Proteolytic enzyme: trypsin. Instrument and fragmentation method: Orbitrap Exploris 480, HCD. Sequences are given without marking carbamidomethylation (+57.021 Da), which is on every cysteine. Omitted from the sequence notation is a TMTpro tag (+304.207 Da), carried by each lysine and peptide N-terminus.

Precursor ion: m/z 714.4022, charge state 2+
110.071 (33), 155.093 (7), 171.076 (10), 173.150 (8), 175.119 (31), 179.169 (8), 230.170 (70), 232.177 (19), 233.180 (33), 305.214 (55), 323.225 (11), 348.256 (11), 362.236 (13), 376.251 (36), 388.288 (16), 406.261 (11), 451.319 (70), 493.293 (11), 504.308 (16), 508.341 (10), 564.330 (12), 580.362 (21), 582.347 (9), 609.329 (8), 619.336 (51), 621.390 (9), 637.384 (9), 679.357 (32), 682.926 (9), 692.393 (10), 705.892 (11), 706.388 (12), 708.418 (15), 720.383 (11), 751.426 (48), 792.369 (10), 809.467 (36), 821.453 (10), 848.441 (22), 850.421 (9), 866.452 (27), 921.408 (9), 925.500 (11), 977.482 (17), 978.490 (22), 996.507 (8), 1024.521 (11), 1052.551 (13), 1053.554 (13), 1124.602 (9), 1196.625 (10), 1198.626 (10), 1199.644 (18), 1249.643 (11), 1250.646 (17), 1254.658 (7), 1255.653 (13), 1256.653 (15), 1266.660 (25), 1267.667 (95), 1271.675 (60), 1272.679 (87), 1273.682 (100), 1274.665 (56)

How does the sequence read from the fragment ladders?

The neutral mass calculated from the precursor m/z 714.4022 and charge 2+ is 1426.790 Da.

y-ion series, C-terminus onward, starting at 19.018 (water plus a proton):
y1 451.319: +432.301 = K(+304.21)
y2 580.362: +129.043 = E
y3 708.418: +128.056 = Q
y4 809.467: +101.049 = T
y6 1052.551: +243.084 = a mass that would fit D + Q, or E + N, or G + W
End of the y ladder to MH+: 375.25 = A with the terminal +304.21

b series (read from the N-terminus; start 1.007, a proton):
b1 376.251: +375.244 = A with the terminal +304.21
b2 504.308: +128.057 = Q
b3 619.336: +115.028 = D
b4 720.383: +101.047 = T
b5 848.441: +128.058 = Q
b6 977.482: +129.041 = E
How far from the last b ion to MH+ minus water? 432.30 = K(+304.21)

This spectrum was matched to AQDTQEK, which has a computed mass of 1426.791 Da.

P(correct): 99%
Fragment assignments: 451.319 y(1), 305.214 cleaved tag, 619.336 b(3), 376.251 b(1), 809.467 y(4), 848.441 b(5), 580.362 y(2), 977.482 b(6), 504.308 b(2), 708.418 y(3), 1053.554 y(6) 13C, 1052.551 y(6), 706.388 precursor-17^2+ 13C, 720.383 b(4), 348.256 a(1), 705.892 precursor-17^2+, 692.393 a(4)